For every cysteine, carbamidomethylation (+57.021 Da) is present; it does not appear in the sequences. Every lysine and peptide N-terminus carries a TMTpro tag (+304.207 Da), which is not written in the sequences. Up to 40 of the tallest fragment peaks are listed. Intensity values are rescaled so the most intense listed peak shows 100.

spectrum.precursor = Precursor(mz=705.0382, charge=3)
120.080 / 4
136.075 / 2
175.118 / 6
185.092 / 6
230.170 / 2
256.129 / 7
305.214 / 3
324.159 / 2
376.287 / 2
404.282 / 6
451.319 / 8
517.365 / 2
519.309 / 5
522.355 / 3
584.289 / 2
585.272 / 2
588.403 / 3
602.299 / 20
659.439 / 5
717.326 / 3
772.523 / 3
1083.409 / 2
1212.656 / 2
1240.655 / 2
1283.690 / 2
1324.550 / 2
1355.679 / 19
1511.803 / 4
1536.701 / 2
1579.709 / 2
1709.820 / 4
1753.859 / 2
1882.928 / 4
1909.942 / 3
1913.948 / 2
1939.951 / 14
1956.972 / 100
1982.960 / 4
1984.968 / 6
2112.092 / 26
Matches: {"VIAALLQTMEDQGNQR with a sodium ion in place of a proton (+21.982 Da); the site is not settled": "90%"}
Measured neutral mass: 2112.093 Da
Assignments:
* 175.118 = y1
* 305.214 = whole tag
* 376.287 = a1
* 404.282 = b1
* 517.365 = b2
* 585.272 = y5-NH3
* 588.403 = b3
* 602.299 = y5
* 659.439 = b4
* 717.326 = y6
* 772.523 = b5
* 1083.409 = y9-NH3
* 1324.550 = y11-NH3
* 1511.803 = b11
* 1579.709 = y14-NH3
* 1709.820 = y15

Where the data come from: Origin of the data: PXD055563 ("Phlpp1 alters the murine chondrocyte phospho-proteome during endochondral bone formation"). Source organism: Mus musculus. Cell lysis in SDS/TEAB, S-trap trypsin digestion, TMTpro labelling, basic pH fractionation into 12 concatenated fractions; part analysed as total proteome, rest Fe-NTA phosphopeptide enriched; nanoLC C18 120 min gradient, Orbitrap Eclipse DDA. Protein digestion was performed with trypsin.